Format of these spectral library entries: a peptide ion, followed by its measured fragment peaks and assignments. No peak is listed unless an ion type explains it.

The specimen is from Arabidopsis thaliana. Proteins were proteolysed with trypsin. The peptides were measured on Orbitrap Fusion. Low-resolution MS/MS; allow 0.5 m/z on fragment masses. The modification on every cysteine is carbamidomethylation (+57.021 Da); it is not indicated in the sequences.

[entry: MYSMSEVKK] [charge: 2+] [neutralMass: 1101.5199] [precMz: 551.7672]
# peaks
129.12[18] [y1-H2O]
136.10[11] [imm Y]
147.04[12] [y1]
257.23[6] [y2-H2O]
267.10[88] [a2]
275.21[19] [y2]
295.14[10] [b2]
374.36[11] [y3]
382.23[6] [b3]
590.34[16] [y5]
721.46[15] [y6]
722.58[5] [y6 isotope]
808.44[100] [y7]
809.45[37] [y7 isotope]
971.57[29] [y8]
972.52[16] [y8 isotope]
How sure: confident

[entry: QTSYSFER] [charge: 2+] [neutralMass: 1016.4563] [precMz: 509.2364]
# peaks
136.08[27] [imm Y]
175.07[27] [y1]
212.08[10] [b2-H2O]
230.10[5] [b2]
299.24[5] [b3-H2O]
304.10[14] [y2]
434.22[10] [y3-NH3]
451.21[29] [y3]
462.25[5] [b4-H2O]
500.19[69] [parent-H2O++]
520.28[8] [y4-H2O]
538.27[96] [y4]
539.35[25] [y4 isotope]
683.36[8] [y5-H2O]
701.33[34] [y5]
770.29[5] [y6-H2O]
788.37[100] [y6]
789.31[39] [y6 isotope]
826.26[8] [b7-NH3]
871.44[9] [y7-H2O]
889.45[18] [y7]
890.39[7] [y7 isotope]
How sure: confident

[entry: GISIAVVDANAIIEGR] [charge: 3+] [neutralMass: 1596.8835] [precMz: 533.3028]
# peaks
143.08[59] [a2]
171.10[40] [b2]
175.08[12] [y1]
215.16[16] [y2-NH3]
232.12[30] [y2]
240.13[17] [b3-H2O]
258.03[25] [b3]
343.19[10] [y3-H2O or a4]
353.19[20] [b4-H2O]
361.29[30] [y3]
442.26[12] [b5]
474.22[100] [y4]
475.17[25] [y4 isotope]
527.62[12] [parent-H2O+++]
587.44[49] [y5]
588.26[19] [y5 isotope]
641.45[11] [y6-NH3]
658.45[33] [y6]
772.49[25] [y7]
773.48[16] [y7 isotope]
843.53[24] [y8]
844.43[10] [y8 isotope]
958.49[53] [y9]
959.52[24] [y9 isotope]
1057.54[43] [y10]
1058.70[19] [y10 isotope]
1227.64[10] [y12]
1228.64[10] [y12 isotope]
How sure: confident

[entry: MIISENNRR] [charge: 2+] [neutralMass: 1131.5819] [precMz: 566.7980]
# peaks
175.06[21] [y1]
217.13[100] [a2]
245.10[48] [b2]
280.06[13] [y4++]
358.25[6] [b3]
388.26[8] [y6++]
444.92[39] [y7++ or y3]
501.46[19] [y8++]
542.28[12] [y4-NH3]
543.32[4] [y4-NH3 isotope]
558.05[43] [parent-H2O++]
671.42[14] [y5-NH3 or b6-NH3]
757.44[5] [y6-H2O]
758.33[77] [y6-NH3]
759.35[27] [y6-NH3 isotope]
775.40[25] [y6]
776.41[10] [y6 isotope]
870.39[4] [y7-H2O]
888.40[26] [y7]
889.46[14] [y7 isotope]
930.48[4] [a8]
958.50[15] [b8]
959.49[9] [b8 isotope]
984.49[9] [y8-NH3]
985.43[7] [y8-NH3 isotope]
How sure: confident

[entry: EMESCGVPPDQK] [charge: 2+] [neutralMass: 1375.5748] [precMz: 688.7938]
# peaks
129.18[8] [y1-H2O]
147.06[4] [y1]
233.15[6] [a2]
243.06[6] [b2-H2O]
275.16[6] [y2]
459.22[8] [b4-H2O]
487.19[5] [y4]
566.22[10] [y5-H2O]
567.34[10] [y5-NH3]
584.31[100] [y5]
585.30[30] [y5 isotope]
683.48[9] [y6]
740.54[5] [y7]
775.25[7] [b7-H2O]
900.50[7] [y8]
How sure: confident

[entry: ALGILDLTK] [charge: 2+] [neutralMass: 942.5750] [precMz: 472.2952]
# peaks
129.06[8] [y1-H2O]
147.15[13] [y1]
156.98[82] [a2]
185.05[19] [b2]
242.22[12] [b3]
248.09[19] [y2]
361.17[16] [y3]
476.30[18] [y4]
589.38[33] [y5]
590.24[6] [y5 isotope]
702.53[11] [y6]
741.52[5] [y7-H2O]
759.44[100] [y7]
760.41[34] [y7 isotope]
How sure: confident